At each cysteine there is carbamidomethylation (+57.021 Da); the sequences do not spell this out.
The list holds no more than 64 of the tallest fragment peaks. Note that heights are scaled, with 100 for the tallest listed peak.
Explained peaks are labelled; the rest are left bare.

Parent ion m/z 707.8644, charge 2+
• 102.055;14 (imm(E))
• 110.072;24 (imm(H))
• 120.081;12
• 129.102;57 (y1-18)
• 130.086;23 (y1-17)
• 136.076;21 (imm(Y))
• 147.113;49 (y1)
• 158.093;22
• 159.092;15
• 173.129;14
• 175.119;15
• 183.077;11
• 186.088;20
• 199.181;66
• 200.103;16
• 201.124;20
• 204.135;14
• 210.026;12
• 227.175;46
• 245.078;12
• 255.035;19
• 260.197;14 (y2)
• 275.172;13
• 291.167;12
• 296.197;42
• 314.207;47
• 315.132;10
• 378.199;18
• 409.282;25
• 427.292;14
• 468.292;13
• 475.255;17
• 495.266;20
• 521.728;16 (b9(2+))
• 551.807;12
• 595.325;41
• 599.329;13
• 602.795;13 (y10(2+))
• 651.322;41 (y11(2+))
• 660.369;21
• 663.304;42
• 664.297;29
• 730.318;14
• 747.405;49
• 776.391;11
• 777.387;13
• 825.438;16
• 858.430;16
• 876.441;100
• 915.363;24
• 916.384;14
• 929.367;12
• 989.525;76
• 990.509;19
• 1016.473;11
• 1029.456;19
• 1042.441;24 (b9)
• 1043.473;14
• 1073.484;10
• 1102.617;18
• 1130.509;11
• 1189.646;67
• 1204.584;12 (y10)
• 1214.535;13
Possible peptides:
- IPSEYHDAEILK | 99%
Modified residues: none
Molecular formula: C64H99N15O21
Calculated mass: 1413.7140 Da
Precursor mass error: +0.2 ppm
Cleavages seen: 5 of 11
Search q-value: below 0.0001
Protein match: Poly [ADP-ribose] polymerase (DPMN_086853, A0A9D4KS60)
Residues: 333-344
Neutral mass: 1413.714 Da
Residues the ladder does not order: S3-E9

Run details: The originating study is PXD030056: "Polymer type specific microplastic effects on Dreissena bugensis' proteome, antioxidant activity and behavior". Origin (species): Dreissena rostriformis bugensis. Protease used: trypsin. The instrument used was Q Exactive HF-X.